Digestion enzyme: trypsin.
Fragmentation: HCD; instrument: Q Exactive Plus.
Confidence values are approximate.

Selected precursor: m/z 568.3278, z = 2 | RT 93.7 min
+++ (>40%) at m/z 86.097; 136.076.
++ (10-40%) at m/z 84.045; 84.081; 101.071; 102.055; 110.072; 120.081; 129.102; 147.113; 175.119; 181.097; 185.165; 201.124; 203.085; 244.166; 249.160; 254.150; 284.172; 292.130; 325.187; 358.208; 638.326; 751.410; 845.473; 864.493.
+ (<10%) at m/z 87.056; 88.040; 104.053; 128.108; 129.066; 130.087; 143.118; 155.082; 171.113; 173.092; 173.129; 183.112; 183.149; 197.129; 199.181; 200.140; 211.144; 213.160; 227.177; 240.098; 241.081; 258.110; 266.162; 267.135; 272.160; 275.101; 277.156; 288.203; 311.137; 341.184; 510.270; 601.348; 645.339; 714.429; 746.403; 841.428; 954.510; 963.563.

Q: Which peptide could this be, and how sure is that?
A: ATVIIQSFTR
Est. probability: 99%

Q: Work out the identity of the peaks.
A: 84.045 is imm Q-NH3, 86.097 is imm L/I, 101.071 is imm Q, 120.081 is imm F, 155.082 is b2-H2O, 173.092 is b2, 175.119 is y1, 244.166 is a3, 254.150 is b3-H2O, 272.160 is b3, 510.270 is y4, 638.326 is y5, 751.410 is y6, 864.493 is y7, 963.563 is y8

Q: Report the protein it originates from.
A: Unconventional myosin-Vb (Myo5b, P21271), residues 839 to 848.

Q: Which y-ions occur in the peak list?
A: y1, y4, y5, y6, y7 and y8.